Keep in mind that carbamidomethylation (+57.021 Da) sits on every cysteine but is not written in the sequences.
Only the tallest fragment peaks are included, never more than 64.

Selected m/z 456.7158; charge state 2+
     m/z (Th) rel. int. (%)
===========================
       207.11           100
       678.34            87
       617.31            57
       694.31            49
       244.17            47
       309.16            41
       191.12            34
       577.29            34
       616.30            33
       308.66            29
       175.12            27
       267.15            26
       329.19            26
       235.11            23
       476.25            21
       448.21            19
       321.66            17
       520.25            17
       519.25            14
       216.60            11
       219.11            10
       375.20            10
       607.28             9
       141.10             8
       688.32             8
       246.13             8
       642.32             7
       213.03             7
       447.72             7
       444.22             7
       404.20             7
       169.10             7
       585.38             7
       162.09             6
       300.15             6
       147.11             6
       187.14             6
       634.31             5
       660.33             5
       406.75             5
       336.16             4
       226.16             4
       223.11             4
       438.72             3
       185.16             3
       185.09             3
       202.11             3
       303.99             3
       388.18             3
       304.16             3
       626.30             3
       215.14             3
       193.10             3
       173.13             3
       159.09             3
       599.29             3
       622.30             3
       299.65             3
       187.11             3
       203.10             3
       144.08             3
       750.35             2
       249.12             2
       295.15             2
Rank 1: AFSYN[Deamidated]GPR (99%)
Calculated mass: 911.4137 Da | Explained intensity: 18% | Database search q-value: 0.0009 | Protein match: Protein disulfide-isomerase A4 (PDIA4, Q29RV1) | Protein positions: 262-269 | Order not shown by the fragments: A1-F2, G6-P7
Ion assignments: 175.12 (y1 +R), 329.19 (y3 +GP), 444.22 (y4 +N[Deamidated]), 607.28 (y5 +Y), 694.31 (y6 +S), 219.11 (b2 +AF), 191.12 (a2)

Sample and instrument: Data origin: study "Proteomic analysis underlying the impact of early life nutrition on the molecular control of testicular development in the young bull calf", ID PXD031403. Material from Bos taurus was analysed. The sample: material: testes parenchyma. The digest was prepared with trypsin. Fragmentation by HCD; spectra measured on Q Exactive.